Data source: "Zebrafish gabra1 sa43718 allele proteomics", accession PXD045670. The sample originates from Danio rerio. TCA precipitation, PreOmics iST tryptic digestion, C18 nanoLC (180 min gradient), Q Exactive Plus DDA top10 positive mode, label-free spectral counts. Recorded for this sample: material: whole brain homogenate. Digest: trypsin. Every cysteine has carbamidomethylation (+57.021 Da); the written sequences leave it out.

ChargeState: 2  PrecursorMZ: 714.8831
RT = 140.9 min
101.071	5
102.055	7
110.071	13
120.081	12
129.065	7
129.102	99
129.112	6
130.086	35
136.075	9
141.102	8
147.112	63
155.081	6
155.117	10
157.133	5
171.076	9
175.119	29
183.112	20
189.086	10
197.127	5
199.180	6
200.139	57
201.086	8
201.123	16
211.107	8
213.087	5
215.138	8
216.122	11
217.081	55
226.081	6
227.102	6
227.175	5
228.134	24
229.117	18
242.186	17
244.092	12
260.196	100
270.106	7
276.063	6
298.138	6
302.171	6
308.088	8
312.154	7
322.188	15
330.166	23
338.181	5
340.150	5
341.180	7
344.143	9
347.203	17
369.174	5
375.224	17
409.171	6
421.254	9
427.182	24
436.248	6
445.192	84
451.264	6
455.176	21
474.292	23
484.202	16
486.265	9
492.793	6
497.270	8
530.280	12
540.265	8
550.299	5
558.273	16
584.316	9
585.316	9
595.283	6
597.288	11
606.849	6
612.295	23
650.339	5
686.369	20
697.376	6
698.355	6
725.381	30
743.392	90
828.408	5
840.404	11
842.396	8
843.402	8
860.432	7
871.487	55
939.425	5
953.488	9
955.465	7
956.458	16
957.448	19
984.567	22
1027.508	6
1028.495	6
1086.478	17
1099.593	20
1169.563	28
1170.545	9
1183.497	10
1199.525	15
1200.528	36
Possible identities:
- TDIDIKGPDVDIK	0.99
Modified residues: none | Calculated monoisotopic mass: 1427.7508 Da | Precursor mass error: +0.6 ppm | Explained intensity: 58% | Bond coverage: 10 of 12 | Observed mass: 1427.752 Da
Matched peaks:
- y2, 260.196
- y1-H2O, 129.102
- b7, 743.392
- b4, 445.192
- y1, 147.112
- y8, 871.487
- b2, 217.081
- y1-NH3, 130.086
- b7-H2O, 725.381
- b11, 1169.563
- b4-H2O, 427.182
- y4, 474.292
- b3, 330.166
- y9, 984.567
- b6, 686.369
- y10, 1099.593
- int(DI), 229.117
- y2-H2O, 242.186
- y3, 375.224
- int(DI-CO), 201.123
- b5, 558.273
- a5, 530.280
- a2, 189.086
- int(DID), 344.143
- b5-H2O, 540.265
- int(GPD), 270.106
- b9, 955.465
- b3-H2O, 312.154
- y8^2+, 436.248
- y9^2+, 492.793
- y11^2+, 606.849
- int(GP), 155.081
- a3, 302.171
- int(GPDV), 369.174
- y10^2+, 550.299
- int(PD), 213.087